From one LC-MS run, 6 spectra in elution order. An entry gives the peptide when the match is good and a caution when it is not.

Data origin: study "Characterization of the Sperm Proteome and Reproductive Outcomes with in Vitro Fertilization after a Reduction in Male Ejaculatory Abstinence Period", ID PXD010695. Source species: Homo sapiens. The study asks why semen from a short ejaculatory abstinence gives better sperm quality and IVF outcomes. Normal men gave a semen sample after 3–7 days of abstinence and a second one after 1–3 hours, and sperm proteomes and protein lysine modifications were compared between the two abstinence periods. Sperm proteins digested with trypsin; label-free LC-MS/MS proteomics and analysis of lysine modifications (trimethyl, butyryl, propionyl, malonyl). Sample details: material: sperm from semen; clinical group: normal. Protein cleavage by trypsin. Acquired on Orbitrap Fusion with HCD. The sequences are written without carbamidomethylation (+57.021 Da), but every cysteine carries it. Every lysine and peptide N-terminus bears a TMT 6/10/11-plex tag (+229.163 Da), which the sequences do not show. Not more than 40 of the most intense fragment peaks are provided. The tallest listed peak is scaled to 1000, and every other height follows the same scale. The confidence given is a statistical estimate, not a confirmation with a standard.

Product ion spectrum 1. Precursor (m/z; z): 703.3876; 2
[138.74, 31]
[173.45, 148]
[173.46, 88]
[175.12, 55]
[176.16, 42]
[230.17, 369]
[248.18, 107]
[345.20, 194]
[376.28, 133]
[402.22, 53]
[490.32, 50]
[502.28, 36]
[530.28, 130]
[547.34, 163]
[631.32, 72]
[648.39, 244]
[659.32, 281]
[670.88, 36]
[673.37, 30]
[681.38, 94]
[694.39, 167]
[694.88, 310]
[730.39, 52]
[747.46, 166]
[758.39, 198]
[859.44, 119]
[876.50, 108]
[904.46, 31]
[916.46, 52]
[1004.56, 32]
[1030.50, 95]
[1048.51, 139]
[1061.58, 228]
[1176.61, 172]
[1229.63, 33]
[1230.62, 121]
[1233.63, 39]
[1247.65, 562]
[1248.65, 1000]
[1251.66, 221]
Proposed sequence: DGQEVTGNK
Estimated confidence: high
Fragment assignments:
tag ion	230.17
prec-NH3^2	694.88
b4	659.32
y4	648.39
y8	1061.58
b5	758.39
b1	345.20
prec-H2O^2	694.39
y5	747.46
y3	547.34
y1	376.28
b3	530.28
b6	859.44
y6	876.50
b8	1030.50
a4	631.32
b2	402.22
b7	916.46
a5	730.39
y2	490.32
a3	502.28
y7	1004.56

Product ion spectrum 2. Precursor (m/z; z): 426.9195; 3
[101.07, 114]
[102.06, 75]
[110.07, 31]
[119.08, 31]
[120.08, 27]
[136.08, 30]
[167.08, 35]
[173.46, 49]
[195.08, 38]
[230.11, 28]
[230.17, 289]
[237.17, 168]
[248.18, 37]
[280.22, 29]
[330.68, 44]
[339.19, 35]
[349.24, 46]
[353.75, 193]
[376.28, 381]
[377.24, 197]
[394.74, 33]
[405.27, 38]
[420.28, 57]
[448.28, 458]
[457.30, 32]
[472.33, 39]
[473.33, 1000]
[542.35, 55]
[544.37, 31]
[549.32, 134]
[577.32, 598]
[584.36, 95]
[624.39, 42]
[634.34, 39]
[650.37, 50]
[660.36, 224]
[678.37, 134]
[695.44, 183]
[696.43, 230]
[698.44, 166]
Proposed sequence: FAETQPK
Estimated confidence: high
Fragment assignments:
y2	473.33
b3	577.32
b2	448.28
y1	376.28
tag ion	230.17
b4-H2O	660.36
b1	377.24
y2^2	237.17
a3	549.32
b4	678.37
imm Q	101.07
y3-NH3	584.36
imm E	102.06
a2	420.28
a4	650.37
a1	349.24
internal-TQ	230.11
imm F	120.08

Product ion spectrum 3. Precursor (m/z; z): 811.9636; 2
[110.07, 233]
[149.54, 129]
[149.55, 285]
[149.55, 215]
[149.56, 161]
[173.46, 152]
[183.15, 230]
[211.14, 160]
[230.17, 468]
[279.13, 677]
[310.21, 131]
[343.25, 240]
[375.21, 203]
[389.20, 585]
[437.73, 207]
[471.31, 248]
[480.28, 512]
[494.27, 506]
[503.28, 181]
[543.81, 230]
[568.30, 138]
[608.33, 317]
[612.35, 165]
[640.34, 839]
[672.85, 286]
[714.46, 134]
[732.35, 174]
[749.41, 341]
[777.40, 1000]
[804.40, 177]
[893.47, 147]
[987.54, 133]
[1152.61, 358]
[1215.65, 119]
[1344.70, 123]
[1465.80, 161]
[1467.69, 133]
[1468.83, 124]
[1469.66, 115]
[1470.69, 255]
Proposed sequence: LQPSSTTTMAK
Estimated confidence: low
Fragment assignments:
tag ion	230.17
y9	1152.61
b2	471.31
b1	343.25
y9-NH3^2	568.30

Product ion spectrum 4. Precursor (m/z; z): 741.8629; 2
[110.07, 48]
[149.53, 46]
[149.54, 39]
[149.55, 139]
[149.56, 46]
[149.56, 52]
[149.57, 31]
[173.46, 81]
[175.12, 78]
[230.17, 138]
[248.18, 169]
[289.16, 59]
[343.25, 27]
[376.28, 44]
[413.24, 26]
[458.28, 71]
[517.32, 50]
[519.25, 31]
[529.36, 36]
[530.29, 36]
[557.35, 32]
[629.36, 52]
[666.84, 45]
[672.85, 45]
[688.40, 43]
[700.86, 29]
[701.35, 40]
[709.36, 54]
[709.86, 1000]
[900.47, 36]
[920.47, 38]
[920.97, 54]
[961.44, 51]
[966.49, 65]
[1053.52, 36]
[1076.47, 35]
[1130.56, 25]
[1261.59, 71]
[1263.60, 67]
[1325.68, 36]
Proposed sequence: LDVMM(ox)ETENR
Estimated confidence: medium
Lower-ranked matches: LDVM(ox)METENR, very low
Fragment assignments (best match):
prec-CH4SO^2	709.86
tag ion	230.17
y1	175.12
b2	458.28
y2	289.16
y8-CH4SO	961.44
b6-CH4SO	900.47
a3	529.36
y9-CH4SO	1076.47
b3	557.35
y4	519.25
b1	343.25
b8-CH4SO	1130.56

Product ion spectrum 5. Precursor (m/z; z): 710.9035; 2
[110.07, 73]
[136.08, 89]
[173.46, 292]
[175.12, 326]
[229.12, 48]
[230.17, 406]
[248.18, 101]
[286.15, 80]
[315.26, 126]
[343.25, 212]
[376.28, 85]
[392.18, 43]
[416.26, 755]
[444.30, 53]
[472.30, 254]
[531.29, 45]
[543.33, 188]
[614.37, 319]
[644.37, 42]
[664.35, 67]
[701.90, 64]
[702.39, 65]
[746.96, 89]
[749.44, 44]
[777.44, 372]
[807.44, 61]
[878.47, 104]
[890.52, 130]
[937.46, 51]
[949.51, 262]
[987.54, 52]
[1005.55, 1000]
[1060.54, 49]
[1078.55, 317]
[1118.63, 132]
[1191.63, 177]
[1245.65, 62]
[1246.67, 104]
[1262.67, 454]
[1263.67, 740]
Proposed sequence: LEAAYLDLQR
Estimated confidence: high
Fragment assignments:
b7	1005.55
y3	416.26
tag ion	230.17
b5	777.44
y1	175.12
b4	614.37
y9	1078.55
y8	949.51
b2	472.30
b1	343.25
b3	543.33
b8	1118.63
b6	890.52
a1	315.26
y7	878.47
imm Y	136.08
y2-NH3	286.15
prec-NH3^2	702.39
prec-H2O^2	701.90
y6	807.44
a2	444.30
b7-H2O	987.54
y9-H2O	1060.54
internal-LD	229.12
y4	531.29
a5	749.44
internal-YLD	392.18
y5	644.37

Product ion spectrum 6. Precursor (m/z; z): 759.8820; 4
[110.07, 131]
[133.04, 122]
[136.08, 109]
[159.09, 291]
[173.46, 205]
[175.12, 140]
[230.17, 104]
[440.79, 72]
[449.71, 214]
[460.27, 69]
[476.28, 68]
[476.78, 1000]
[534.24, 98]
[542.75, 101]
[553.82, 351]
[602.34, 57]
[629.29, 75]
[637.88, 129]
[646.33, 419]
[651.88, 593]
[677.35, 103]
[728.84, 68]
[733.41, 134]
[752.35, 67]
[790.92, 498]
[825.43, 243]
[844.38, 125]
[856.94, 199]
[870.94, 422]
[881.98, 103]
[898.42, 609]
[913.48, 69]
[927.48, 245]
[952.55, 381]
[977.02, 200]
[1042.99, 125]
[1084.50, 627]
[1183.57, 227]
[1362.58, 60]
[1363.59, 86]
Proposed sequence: KYSDPGPVYDCLVWHDGEVWR
Estimated confidence: high
Fragment assignments:
b4^2	476.78
y8	1084.50
y7	898.42
b8^2	651.88
b10^2	790.92
b11^2	870.94
y5	646.33
b4	952.55
b6^2	553.82
imm W	159.09
b12^2	927.48
y9	1183.57
y7^2	449.71
b13^2	977.02
y1	175.12
b9^2	733.41
imm H	110.07
y17^2	1042.99
imm C(cam)	133.04
imm Y	136.08
tag ion	230.17
y8^2	542.75
y8-NH3^2	534.24
internal-PGPVYD	629.29
y3	460.27
y11^2	728.84
b7^2	602.34